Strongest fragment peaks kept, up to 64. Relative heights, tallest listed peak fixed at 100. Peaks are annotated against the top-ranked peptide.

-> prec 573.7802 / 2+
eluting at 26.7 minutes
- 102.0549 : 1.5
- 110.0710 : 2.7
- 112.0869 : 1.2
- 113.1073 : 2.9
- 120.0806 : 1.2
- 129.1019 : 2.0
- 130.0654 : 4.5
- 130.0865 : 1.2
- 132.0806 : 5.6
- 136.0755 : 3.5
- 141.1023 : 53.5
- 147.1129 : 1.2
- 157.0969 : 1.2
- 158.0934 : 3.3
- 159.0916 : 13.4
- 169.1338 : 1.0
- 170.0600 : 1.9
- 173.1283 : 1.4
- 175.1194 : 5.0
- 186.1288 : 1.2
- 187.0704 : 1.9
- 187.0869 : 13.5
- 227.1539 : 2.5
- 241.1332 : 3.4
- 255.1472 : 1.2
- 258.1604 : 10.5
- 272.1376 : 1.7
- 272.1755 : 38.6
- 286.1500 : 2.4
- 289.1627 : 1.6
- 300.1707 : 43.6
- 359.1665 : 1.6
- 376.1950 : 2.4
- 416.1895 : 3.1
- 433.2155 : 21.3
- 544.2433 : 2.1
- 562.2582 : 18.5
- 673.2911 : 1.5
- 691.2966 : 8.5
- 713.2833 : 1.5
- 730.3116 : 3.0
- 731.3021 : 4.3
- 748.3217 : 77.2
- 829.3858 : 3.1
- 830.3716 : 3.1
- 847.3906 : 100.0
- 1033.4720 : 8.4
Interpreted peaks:
y9: 847.3906
y8: 748.3217
b2: 300.1707
a2: 272.1755
y5: 433.2155
y6: 562.2582
immonium W: 159.0916
y7: 691.2966
y10: 1033.4720
y1: 175.1194
y8-NH3: 731.3021
y1-NH3: 158.0934
y5-NH3: 416.1895
y9-H2O: 829.3858
y9-NH3: 830.3716
y8-H2O: 730.3116
y4: 376.1950
y6-H2O: 544.2433
VG-CO internal: 129.1019
GE internal: 187.0704
y3-NH3: 272.1376
y4-NH3: 359.1665
y3: 289.1627
y7-H2O: 673.2911
immonium E: 102.0549
VG internal: 157.0969
immonium R-NH3: 112.0869
Match: IWVGEEGSGGR
Conf.: 99%
Molecular formula: C49H75N15O17 | Monoisotopic mass: 1145.5465 Da | Share of listed intensity explained: 76% | Neutral mass: 1145.546 Da

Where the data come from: Sample conditions: run type: standard. Which fragmentation method? HCD. The sample consists of synthetic peptides.